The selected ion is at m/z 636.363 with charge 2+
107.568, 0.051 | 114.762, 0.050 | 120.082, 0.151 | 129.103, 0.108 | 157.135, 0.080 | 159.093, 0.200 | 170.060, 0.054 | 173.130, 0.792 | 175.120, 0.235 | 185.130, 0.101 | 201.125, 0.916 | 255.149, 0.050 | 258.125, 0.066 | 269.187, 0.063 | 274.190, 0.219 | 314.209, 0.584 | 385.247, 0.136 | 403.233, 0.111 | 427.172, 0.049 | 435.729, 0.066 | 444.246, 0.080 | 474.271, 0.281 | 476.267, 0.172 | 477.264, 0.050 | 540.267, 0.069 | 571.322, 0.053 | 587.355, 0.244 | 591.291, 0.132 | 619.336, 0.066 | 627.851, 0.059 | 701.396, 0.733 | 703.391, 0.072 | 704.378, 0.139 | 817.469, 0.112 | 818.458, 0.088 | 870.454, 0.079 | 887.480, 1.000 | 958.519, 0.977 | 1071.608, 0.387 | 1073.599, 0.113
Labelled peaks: LA-CO internal 157.135; imm W 159.093; a2 173.130; y1 175.120; LA internal 185.130; b2 201.125; AW internal 258.125; y2 274.190; b3 314.209; b4 385.247; y3 403.233; y7-NH3++ 435.729; y7++ 444.246; y4 474.271; y5 587.355; p-NH3++ 627.851; y6 701.396; y7-NH3 870.454; y7 887.480; y8 958.519; y9 1071.608
Proposed sequence: SLLAWNLAEVR (confidence 99%)
Modifications: none; Formula: C58H94N16O16; Calculated monoisotopic mass: 1270.7034 Da; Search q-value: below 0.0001; From protein: Phosphohydrolase (C3Y92_04965, A0A4P6HJ66); Protein positions: 41-51

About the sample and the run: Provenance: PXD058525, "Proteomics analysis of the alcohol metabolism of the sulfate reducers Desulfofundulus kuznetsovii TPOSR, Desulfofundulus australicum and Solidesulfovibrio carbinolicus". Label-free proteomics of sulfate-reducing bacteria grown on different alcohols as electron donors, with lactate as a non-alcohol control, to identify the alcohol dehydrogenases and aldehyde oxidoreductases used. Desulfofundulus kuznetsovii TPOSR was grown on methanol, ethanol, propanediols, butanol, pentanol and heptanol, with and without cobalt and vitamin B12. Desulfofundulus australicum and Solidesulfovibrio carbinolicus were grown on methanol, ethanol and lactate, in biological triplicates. Protease: trypsin. Mass spectrometer Orbitrap Exploris 480, fragmentation HCD.